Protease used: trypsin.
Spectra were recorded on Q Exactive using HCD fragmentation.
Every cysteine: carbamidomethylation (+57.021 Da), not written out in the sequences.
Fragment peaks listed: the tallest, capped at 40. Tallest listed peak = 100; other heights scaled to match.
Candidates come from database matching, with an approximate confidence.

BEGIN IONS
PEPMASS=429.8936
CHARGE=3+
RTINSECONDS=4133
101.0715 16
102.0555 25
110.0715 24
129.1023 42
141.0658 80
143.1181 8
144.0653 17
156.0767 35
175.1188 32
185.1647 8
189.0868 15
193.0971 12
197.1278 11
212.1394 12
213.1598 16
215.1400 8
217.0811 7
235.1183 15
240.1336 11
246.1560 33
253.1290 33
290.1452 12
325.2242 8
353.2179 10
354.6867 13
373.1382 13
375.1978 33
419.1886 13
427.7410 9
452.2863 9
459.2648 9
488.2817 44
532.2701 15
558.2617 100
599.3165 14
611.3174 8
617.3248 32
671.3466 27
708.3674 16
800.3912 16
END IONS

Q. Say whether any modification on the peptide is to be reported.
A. No, none to report.

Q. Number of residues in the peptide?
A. 11 amino acid residues.

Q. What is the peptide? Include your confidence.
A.
- RQASDIEIEAR - 99%

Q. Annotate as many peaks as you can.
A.
175.1188  y1 +R
246.1560  y2 +A
375.1978  y3 +E
488.2817  y4 +I
617.3248  y5 +E
558.2617  b5
671.3466  b6 +I
800.3912  b7 +E
599.3165  y5-H2O
101.0715  imm Q
102.0555  imm E

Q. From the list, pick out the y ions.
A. y1, y2, y3, y4 and y5.

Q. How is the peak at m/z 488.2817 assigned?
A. m/z 488.2817 is y4: the last 4 residues (IEAR), charge 1+.

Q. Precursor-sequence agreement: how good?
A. Theory gives m/z 429.8932; the error is then +0.8 ppm.

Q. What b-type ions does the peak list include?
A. b5, b6 and b7.